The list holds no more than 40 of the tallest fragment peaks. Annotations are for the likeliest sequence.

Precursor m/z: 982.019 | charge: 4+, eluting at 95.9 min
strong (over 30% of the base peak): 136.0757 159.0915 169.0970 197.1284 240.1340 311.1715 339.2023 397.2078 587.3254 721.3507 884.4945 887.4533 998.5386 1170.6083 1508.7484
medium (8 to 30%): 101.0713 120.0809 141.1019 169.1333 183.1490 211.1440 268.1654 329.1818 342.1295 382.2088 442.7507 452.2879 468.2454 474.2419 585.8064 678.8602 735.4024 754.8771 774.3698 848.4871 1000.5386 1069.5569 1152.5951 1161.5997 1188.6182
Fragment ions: 101.0713 [immonium Q], 136.0757 [immonium Y], 141.1019 [int(PA-CO)], 169.0970 [int(PA)], 169.1333 [int(PV-CO)], 183.1490 [a2], 197.1284 [int(PV)], 211.1440 [b2], 240.1340 [int(PAA)], 268.1654 [int(APV)], 311.1715 [int(PAAA)], 339.2023 [int(PIQ)], 382.2088 [int(PAAAA)], 397.2078 [int(PVAE)], 442.7507 [y8^2+], 452.2879 [int(PIQL)], 468.2454 [int(EPIQ)], 474.2419 [y4], 587.3254 [y5], 754.8771 [y13^2+], 884.4945 [y8], 887.4533 [b8], 998.5386 [y9], 1000.5386 [b9], 1069.5569 [b10-H2O], 1161.5997 [y10], 1170.6083 [b11-H2O], 1188.6182 [b11], 1508.7484 [y13]
Best candidate: IPSLM[Oxidation]SLELSTPAAAAPVAEPIQLPSYYNPSIINANR [probable]
Calculated monoisotopic mass: 3924.0343 Da; Share of listed intensity explained: 79%; Cleavages seen: 10 of 36; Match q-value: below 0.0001; Order not shown by the fragments: I1-P2, S3-E8, S10-T11, P12-L24, P25-Y27, P30-I32, N34-R37

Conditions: The material is from Drosophila melanogaster. Proteins were cut into peptides with trypsin. Instrument: Q Exactive; fragmentation: HCD.